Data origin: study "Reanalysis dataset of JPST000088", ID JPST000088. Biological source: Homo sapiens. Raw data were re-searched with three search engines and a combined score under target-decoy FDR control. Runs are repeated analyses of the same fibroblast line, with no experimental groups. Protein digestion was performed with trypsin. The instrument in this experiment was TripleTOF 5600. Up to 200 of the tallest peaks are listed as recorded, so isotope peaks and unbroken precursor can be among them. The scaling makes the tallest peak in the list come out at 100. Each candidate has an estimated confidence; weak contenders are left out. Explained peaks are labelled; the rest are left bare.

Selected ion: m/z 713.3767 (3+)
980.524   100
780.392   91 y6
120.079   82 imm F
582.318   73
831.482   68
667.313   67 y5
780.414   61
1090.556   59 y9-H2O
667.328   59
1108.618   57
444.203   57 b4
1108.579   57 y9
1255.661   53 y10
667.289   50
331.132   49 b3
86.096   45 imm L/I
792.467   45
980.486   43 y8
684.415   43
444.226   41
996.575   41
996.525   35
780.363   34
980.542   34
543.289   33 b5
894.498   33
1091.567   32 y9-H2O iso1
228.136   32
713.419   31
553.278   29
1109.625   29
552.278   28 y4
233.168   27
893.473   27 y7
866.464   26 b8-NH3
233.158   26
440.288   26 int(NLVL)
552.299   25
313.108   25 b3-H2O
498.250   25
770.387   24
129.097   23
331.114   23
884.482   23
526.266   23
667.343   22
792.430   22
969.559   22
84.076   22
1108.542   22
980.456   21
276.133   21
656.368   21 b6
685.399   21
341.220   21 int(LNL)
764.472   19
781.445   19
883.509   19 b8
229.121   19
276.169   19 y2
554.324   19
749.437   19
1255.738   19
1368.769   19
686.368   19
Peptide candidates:
1. DTNLVLNLFQSLLDEFTR (99%)
Precursor mass error: +1.3 ppm
Backbone bonds with an ion: 12 of 17
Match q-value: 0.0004
Taxon: Homo sapiens
Observed mass: 2137.108 Da